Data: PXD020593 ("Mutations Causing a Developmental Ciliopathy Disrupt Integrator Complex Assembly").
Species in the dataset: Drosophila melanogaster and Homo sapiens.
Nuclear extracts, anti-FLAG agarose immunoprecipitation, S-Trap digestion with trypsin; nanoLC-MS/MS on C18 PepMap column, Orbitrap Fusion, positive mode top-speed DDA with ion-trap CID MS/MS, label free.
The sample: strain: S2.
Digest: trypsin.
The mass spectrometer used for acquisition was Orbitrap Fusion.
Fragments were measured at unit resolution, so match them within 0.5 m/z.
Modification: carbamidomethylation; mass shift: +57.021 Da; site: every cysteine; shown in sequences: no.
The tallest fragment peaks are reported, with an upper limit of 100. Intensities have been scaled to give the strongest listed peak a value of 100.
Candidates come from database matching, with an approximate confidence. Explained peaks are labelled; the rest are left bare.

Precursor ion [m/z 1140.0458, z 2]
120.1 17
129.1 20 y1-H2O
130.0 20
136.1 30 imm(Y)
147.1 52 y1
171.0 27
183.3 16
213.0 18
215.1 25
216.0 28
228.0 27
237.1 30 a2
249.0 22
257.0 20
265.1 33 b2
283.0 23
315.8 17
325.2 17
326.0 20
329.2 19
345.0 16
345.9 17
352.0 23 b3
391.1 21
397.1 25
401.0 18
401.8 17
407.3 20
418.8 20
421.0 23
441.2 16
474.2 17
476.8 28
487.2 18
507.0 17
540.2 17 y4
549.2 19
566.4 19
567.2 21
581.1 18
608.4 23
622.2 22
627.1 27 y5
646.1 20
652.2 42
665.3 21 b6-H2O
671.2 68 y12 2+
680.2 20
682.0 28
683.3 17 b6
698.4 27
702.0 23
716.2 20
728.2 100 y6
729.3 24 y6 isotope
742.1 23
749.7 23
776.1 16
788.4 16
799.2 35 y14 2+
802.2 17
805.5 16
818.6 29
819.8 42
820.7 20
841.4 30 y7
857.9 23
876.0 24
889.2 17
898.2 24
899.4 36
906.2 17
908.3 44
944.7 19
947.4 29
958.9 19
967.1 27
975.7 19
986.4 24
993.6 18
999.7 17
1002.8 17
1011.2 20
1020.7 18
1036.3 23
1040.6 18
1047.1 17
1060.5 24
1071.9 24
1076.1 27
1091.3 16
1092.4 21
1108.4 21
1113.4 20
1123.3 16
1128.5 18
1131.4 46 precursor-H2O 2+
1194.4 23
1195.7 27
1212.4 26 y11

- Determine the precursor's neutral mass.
  Neutral mass = 2 × (m/z − 1.00728) = 2278.077 Da.

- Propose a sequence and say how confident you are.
  - TYSTMVQQQSNLGITSTEYK	high, 99%

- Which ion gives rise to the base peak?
  m/z 728.2: y6, the last 6 residues (TSTEYK), charge 1+.

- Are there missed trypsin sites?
  There are none.

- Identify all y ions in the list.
  y1, y4, y5, y6, y7, y11, y12 and y14.

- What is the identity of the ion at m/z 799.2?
  The peak at m/z 799.2 is assigned to y14 2+, which represents the last 14 residues (QQQSNLGITSTEYK), charge 2+.